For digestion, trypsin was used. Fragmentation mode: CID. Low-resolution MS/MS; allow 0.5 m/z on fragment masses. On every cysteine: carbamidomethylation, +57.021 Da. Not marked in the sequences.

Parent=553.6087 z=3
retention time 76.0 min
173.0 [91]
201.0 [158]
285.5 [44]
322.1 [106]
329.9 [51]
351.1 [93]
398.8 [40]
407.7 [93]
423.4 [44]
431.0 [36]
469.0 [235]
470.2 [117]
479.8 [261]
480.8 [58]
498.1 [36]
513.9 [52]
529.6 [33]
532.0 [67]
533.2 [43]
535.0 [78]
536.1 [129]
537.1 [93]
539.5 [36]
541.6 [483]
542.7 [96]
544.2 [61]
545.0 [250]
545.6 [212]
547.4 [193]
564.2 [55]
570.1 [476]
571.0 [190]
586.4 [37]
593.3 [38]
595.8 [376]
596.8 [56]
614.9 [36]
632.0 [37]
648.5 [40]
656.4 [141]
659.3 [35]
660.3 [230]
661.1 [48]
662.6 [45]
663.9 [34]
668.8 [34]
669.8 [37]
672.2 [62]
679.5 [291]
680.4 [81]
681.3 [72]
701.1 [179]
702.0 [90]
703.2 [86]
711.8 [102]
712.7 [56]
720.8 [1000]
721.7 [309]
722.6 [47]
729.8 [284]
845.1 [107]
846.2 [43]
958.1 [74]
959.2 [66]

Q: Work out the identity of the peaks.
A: {"173.0": "a2", "201.0": "b2", "322.1": "y2", "329.9": "b3", "351.1": "y5++", "407.7": "y6++", "431.0": "b4", "469.0": "y3", "479.8": "b9++", "532.0": "b5", "536.1": "b10-H2O++", "545.0": "b10++", "547.4": "precursor-H2O+++", "564.2": "y9++", "570.1": "y4", "571.0": "y4 M+1", "595.8": "b11++", "614.9": "y10++", "656.4": "y11-H2O++", "660.3": "b12-H2O++", "701.1": "y5", "702.0": "y5 M+1", "720.8": "y12-H2O++", "729.8": "y12++", "845.1": "b8", "846.2": "b8 M+1"}

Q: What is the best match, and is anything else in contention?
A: TVETTPSELMTFFR, 99%

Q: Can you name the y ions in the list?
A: y2, y3, y4, y5, y6, y9, y10 and y12.

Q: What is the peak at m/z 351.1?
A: The peak at m/z 351.1 belongs to y5++, i.e. the last 5 residues (MTFFR), charge 2+.